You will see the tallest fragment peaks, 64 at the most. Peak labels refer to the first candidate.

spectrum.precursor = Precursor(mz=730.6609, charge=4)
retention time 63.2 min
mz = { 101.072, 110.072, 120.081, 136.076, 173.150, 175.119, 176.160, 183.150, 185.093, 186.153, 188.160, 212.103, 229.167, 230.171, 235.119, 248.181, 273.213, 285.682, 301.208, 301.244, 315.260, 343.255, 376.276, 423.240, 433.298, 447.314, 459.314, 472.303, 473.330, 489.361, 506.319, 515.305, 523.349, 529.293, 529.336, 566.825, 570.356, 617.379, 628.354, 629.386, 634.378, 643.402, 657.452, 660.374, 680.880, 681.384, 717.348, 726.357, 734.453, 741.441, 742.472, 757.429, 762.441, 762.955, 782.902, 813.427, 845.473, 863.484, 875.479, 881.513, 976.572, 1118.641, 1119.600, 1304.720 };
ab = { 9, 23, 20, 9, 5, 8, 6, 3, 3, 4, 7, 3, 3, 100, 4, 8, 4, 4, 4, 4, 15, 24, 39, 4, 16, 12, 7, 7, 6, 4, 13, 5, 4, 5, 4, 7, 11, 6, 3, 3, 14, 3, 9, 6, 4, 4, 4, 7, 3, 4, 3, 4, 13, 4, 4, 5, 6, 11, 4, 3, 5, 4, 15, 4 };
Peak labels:
y1 +K(+229.16)	376.276
y2 +G	433.298
y3 +H	570.356
y3²⁺	285.682
b1 +(+229.16)-L	343.255
b2 +Y	506.319
b3 +Q	634.378
b4 +Q	762.441
b5 +T	863.484
b6 +L	976.572
y9-NH3²⁺	757.429
b5-H2O	845.473
a1	315.260
internal DGLK(+229.16)	643.402
Imm-Q	101.072
Imm-H	110.072
Imm-Y	136.076
intact tag	230.171
Hits:
  (+229.16)-LYQQTLLQDGLK(+229.16)DM(+15.99)LDHGK(+229.16): 99%
Formula: C121[13C]12H218N29[15N]3O38S
Calculated mass: 2918.6144 Da
Precursor error: +0.0 ppm
Matched intensity: 56%
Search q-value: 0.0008
Taxon: Mus musculus
Stretches of unproven order: L7-D16

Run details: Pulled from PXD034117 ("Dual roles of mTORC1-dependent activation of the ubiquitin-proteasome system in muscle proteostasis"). Taxonomy: Mus musculus. Sample conditions: material: skeletal muscle. The proteins had been digested by trypsin. MS/MS acquired on Q Exactive HF.